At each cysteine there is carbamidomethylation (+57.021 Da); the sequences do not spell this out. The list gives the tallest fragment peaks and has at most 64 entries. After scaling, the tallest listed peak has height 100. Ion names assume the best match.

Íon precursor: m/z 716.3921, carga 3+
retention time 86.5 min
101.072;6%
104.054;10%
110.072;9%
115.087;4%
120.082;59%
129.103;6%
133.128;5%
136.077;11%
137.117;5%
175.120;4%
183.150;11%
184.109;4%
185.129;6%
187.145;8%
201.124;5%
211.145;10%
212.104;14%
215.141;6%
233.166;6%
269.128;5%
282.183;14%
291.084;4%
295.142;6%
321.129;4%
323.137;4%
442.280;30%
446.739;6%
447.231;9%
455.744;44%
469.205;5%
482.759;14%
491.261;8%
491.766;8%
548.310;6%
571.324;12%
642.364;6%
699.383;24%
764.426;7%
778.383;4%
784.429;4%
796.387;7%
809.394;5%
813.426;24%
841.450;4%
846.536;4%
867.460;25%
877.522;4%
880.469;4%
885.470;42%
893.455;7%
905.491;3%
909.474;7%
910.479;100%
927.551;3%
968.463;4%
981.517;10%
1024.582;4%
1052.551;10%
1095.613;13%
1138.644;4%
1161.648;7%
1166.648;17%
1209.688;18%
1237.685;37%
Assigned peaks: 175.12 is y(1) +R, 442.28 is y(4) +PLG, 571.32 is y(5) +E, 642.36 is y(6) +A, 699.38 is y(7) +G, 813.43 is y(8) +N, 910.48 is y(9) +P, 455.74 is y(9)(2+), 981.52 is y(10) +A, 491.26 is y(10)(2+), 1052.55 is y(11) +A, 321.13 is b(2) +(+42.01)-MF, 784.43 is b(6), 885.47 is b(7) +T, 491.77 is b(8)(2+) +P, 1095.61 is b(9) +L, 548.31 is b(9)(2+), 1166.65 is b(10) +A, 1237.69 is b(11) +A, 893.46 is y(9)-NH3, 446.74 is y(9)-H2O(2+), 447.23 is y(9)-NH3(2+), 867.46 is b(7)-H2O, 482.76 is b(8)-H2O(2+), 1138.64 is a(10), 1209.69 is a(11), 183.15 is int. PL-CO, 184.11 is int. PN-CO, 185.13 is int. LA, 187.15 is int. LT-CO, 211.15 is int. PL, 212.10 is int. PN, 215.14 is int. LT, 269.13 is int. PNG, 282.18 is int. PLA, 469.21 is int. PNGAE, 104.05 is imm(M), 120.08 is imm(F)
Peptide: (+42.01)-MFPRPLTPLAAPNGAEPLGR, probability 0.99
Modifications: acetylation on the N-terminus | Elemental formula: C97H155N27O26S | Mass error: +8.7 ppm | Share of listed intensity explained: 82% | Bonds covered: 13 of 19 | Species: Homo sapiens | Precursor neutral mass: 2146.154 Da

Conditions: Taxonomy: Homo sapiens. Sample details: extract: whole proteome; method: triplex SILAC (light/medium/heavy), basic reversed-phase fractionation, Q Exactive; silac mix: light DMSO, medium lenalidomide 1 uM, heavy lenalidomide 10 uM; fraction: 23. Protein digestion was performed with trypsin. Fragmented using HCD.